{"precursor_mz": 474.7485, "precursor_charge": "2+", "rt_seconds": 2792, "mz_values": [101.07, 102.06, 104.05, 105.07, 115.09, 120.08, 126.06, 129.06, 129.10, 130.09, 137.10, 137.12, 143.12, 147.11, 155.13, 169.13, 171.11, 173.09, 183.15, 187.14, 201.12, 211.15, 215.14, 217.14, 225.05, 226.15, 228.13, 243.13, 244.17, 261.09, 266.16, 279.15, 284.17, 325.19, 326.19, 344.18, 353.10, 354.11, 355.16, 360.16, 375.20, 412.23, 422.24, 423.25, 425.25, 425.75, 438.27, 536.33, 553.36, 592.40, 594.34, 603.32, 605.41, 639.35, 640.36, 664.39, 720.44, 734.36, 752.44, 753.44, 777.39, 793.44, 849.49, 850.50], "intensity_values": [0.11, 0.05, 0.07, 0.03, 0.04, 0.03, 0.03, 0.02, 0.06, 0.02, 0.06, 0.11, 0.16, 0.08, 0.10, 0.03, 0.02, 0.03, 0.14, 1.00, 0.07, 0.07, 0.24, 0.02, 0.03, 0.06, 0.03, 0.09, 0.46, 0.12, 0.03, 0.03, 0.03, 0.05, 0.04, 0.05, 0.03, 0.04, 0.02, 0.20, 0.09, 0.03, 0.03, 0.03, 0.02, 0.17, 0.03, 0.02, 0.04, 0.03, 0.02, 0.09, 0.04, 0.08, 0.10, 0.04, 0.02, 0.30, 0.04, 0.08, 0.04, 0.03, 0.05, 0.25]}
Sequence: TLMEVMPK (prob. 99%)
Chemical formula: C41H73N9O12S2
Precursor mass error: +0.5 ppm
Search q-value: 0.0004
Source protein: Cytoplasmic FMR1-interacting protein 1 (CYFIP1, Q7L576)
Location: 951-958
Measured neutral mass: 947.482 Da
Peak assignments: a2 (187.14); y2 (244.17); y6 (734.36); b2 (215.14); internal-MEV (360.16); internal-ME (261.09); y5 (603.32); y3 (375.20); y1 (147.11); M immonium (104.05); y1-H2O (129.10); y2-H2O (226.15); E immonium (102.06); y1-NH3 (130.09)

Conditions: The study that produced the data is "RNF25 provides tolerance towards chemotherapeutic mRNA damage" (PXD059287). This one is from Homo sapiens. Experimental condition: strain: HAP1; material: cells; dose: 5 µM; time: 4 hours; extract: diGly (ubiquitin remnant) peptide enrichment. Proteins were proteolysed with trypsin. Mass spectrometer: Q Exactive Plus. Fragmentation method: HCD.